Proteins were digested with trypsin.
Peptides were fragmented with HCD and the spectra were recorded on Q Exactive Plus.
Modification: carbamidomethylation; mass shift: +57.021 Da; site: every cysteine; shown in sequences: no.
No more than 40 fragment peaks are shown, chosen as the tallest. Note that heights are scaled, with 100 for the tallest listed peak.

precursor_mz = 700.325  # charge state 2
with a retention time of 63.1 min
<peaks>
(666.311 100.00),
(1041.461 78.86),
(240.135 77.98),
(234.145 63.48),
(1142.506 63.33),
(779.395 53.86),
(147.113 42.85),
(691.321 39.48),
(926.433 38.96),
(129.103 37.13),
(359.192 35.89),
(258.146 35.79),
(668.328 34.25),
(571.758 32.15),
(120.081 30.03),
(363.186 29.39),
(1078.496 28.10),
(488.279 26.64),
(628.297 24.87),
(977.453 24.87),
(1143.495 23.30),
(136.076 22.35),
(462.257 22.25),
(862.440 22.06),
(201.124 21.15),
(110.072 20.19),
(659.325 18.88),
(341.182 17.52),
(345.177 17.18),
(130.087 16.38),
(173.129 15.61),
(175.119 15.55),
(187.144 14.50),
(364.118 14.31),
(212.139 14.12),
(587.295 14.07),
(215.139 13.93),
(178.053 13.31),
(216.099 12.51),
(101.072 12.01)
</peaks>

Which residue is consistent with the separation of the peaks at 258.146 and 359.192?
The residue matching the gap of 101.046 is threonine (T), residue mass 101.048.

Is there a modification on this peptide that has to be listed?
Yes, it is modified: oxidation on M6 and oxidation on M9.

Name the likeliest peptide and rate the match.
GSLTDM[+15.9949]LGM[+15.9949]VESK (confidence 0.99)

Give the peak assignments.
- y1-H2O, 129.10
- y1-NH3, 130.09
- y1, 147.11
- int SL-CO, 173.13
- int LT-CO, 187.14
- int SL, 201.12
- int LT, 215.14
- y2, 234.15
- b3-H2O, 240.14
- b3, 258.15
- b4-H2O, 341.18
- y3-H2O, 345.18
- b4, 359.19
- y3, 363.19
- int TDM[+15.9949], 364.12
- y4, 462.26
- y10^2, 571.76
- y11^2, 628.30
- y6, 666.31
- p-CH4SO^2, 668.33
- p-H2O^2, 691.32
- y7, 779.40
- y8-CH4SO, 862.44
- y8, 926.43
- y9, 1041.46
- y10, 1142.51

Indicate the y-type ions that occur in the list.
y1, y2, y3, y4, y6, y7, y8, y9, y10 and y11.